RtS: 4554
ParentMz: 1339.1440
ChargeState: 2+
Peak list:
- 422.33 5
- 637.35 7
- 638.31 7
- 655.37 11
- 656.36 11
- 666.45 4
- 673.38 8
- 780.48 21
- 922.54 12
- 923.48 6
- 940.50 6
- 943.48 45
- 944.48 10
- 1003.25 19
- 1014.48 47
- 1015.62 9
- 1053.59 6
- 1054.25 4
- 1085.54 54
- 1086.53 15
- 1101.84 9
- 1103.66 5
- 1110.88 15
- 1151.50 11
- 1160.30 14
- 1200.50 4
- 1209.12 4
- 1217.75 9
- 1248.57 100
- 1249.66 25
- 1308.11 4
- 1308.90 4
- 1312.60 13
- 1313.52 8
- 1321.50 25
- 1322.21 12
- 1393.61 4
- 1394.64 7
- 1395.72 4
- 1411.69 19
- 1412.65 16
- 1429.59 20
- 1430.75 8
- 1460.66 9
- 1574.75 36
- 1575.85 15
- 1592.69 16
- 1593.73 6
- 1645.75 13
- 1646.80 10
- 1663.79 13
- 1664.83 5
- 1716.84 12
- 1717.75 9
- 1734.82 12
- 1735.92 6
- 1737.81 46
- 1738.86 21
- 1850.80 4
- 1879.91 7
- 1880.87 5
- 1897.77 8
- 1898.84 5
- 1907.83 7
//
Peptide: GSVDVNTPGIYNLVYAAYNEDGFAK, 0.99
Modified residues: none
Molecular formula: C121H177N29O40
Calculated monoisotopic mass: 2676.2708 Da
Bond coverage: 17 of 24
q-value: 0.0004
Identified fragments: 1248.57 [y11] | 1085.54 [y10] | 1014.48 [y9] | 1737.81 [y15] | 943.48 [y8] | 1574.75 [y14] | 1249.66 [y11 isotope] | 1738.86 [y15 isotope] | 780.48 [y7] | 1429.59 [b14] | 1003.25 [y18 2+] | 1411.69 [b14-H2O] | 1412.65 [b14-H2O isotope] | 1592.69 [b15] | 1110.88 [y20 2+] | 1575.85 [y14 isotope] | 1160.30 [y21 2+] | 1312.60 [b13-H2O] | 1663.79 [b16] | 1645.75 [b16-H2O] | 1734.82 [b17] | 1716.84 [b17-H2O] | 922.54 [b10-H2O] | 655.37 [b7-H2O] | 944.48 [y8 isotope] | 1217.75 [y22 2+] | 1717.75 [b17-H2O isotope] | 1460.66 [y13] | 1015.62 [y9 isotope] | 673.38 [b7] | 1313.52 [b13-H2O isotope] | 1430.75 [b14 isotope] | 1879.91 [b18-H2O] | 1907.83 [y17] | 1593.73 [b15 isotope] | 940.50 [b10] | 1735.92 [b17 isotope] | 1053.59 [y19 2+] | 422.33 [y4] | 1103.66 [b11] | 1664.83 [b16 isotope] | 1850.80 [y16] | 666.45 [y6] | 1200.50 [b12-NH3]

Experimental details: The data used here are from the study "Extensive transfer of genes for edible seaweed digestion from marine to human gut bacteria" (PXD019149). Species of origin: Bacteroides thetaiotaomicron. Cells harvested in mid-exponential phase; soluble proteome by sonication, then SDS-PAGE with 10 gel slices and trypsin digestion; nano-UPLC C18 reversed-phase on LTQ-Orbitrap. The sample: strain: 3731. The digesting enzyme was trypsin. Instrument and fragmentation method: LTQ Orbitrap Classic, CID. Fragment m/z values are accurate only to about 0.5.